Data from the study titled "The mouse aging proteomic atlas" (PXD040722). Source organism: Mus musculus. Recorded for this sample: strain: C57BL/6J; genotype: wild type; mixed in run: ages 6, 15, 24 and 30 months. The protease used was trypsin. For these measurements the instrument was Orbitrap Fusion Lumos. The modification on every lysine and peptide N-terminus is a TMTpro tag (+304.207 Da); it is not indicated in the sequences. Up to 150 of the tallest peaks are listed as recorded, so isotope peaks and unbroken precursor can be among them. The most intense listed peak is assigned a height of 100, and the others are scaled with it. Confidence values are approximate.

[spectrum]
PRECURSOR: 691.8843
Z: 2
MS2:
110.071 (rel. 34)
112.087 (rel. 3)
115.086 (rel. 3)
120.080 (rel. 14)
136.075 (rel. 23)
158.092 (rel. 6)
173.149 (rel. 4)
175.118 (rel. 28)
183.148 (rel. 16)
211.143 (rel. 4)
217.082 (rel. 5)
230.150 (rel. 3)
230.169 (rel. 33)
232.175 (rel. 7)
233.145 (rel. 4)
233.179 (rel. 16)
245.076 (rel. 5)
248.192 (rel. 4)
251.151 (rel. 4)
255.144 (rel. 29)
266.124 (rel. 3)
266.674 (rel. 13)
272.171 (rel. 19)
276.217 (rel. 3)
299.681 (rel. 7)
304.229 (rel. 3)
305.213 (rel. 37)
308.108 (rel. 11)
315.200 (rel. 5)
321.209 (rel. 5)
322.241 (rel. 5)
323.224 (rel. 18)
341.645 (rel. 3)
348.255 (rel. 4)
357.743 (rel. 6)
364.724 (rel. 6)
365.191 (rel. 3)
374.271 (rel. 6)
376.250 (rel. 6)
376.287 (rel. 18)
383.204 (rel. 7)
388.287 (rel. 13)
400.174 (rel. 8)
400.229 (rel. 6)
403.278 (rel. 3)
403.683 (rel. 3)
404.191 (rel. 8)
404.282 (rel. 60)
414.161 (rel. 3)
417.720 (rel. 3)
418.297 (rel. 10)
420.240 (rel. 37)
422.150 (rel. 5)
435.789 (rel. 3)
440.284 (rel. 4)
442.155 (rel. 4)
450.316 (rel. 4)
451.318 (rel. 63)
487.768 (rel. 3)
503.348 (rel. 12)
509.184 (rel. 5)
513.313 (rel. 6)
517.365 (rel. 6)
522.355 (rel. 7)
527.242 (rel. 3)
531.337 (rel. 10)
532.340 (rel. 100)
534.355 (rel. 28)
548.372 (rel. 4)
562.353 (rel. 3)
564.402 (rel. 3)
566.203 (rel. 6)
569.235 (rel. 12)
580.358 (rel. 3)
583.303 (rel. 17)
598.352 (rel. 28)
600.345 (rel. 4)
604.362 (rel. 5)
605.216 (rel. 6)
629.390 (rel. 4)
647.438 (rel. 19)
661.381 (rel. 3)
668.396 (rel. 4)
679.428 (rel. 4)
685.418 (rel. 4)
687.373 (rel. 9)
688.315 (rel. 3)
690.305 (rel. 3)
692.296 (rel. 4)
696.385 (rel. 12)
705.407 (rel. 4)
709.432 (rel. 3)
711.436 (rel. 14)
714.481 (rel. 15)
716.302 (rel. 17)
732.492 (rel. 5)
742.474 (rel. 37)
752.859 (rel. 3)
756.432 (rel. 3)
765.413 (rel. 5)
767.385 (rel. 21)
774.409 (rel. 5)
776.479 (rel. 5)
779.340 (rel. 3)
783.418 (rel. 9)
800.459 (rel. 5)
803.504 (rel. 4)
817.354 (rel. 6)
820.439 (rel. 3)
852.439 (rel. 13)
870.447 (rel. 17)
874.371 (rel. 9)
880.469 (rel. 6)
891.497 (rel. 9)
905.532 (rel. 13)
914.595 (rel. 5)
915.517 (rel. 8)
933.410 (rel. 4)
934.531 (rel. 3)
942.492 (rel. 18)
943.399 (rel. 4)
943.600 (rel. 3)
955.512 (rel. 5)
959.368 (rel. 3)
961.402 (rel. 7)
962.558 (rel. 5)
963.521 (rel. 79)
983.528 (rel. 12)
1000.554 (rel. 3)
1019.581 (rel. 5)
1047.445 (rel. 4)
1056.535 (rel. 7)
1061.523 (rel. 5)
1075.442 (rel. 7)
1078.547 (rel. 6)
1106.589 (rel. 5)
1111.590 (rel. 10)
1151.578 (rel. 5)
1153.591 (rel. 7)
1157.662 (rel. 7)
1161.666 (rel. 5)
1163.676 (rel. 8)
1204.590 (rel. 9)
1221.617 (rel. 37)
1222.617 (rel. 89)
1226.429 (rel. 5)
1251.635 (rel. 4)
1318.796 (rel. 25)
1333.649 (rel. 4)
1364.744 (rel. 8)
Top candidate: DYLSSLQPR
Certainty: almost certain
Mods: only the fixed ones
Formula: C55[13C]7H100N14[15N]2O19
Error: +1.0 ppm
Matched intensity: 24%
Organism: Mus musculus
Stretches of unproven order: none
Annotation:
R-NH3 immonium 112.087
Y immonium 136.075
y1-NH3 158.092
y1 175.118
y2-NH3 255.144
y2 272.171
cleaved tag 305.213
y3-NH3 383.204
y3 400.229
b1 420.240
y4 513.313
b2 583.303
y5 600.345
a3 668.396
y6 687.373
b3 696.385
b4-H2O 765.413
b4 783.418
y7 800.459
b5-H2O 852.439
b5 870.447
y8 963.521
b6 983.528
b7 1111.590